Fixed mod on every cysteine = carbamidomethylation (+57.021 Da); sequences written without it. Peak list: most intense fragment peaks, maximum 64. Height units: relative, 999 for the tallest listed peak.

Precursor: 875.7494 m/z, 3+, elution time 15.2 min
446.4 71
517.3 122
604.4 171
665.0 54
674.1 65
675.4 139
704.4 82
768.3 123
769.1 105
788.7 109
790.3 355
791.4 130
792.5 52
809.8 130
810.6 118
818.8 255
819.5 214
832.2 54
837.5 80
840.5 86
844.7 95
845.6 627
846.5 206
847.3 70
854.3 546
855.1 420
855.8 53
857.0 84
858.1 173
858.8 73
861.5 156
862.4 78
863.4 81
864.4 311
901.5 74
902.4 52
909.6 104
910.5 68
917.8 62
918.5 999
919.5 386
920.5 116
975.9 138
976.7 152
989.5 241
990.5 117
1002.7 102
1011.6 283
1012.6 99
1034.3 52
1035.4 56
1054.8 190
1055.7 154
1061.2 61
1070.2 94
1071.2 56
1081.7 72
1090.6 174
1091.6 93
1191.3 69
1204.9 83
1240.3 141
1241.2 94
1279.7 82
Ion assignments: 446.4 (y4), 517.3 (y5), 604.4 (y6), 675.4 (y7), 790.3 (y8), 861.5 (y9), 989.5 (y11), 674.1 (y14^2), 1070.2 (y21^2), 1191.3 (y23^2), 1279.7 (b11), 704.4 (b12^2), 768.3 (b13^2), 854.3 (b15^2), 975.9 (b18^2), 1011.6 (b19^2), 1204.9 (b23^2), 1240.3 (b24^2), 901.5 (y10-NH3), 665.0 (y14-H2O^2), 1061.2 (y21-H2O^2), 845.6 (b15-H2O^2), 909.6 (b17-H2O^2), 1002.7 (b19-H2O^2), 918.5 (y10 or b17^2), 1090.6 (y12 or b21^2), 791.4 (y8 isotope), 862.4 (y9 isotope), 902.4 (y10-NH3 isotope), 990.5 (y11 isotope)
Candidates, best first:
- LMEIAQQQHAQ[Deamidated]QQTAGADASANNAK	30%
- LMEIAQQQ[Deamidated]HAQQQTAGADASANNAK	20%
- LMEIAQ[Deamidated]QQHAQQQTAGADASANNAK	20%
- LMEIAQQ[Deamidated]QHAQQQTAGADASANNAK	20%
- other	10%

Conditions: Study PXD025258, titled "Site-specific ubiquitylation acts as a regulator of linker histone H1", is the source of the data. Recorded for this sample: method: intact protein mass, micrOTOF II ESI-TOF. Proteolysis was carried out with trypsin. MS2 fragmentation method: CID. The fragment scans are low resolution (about ±0.5 m/z).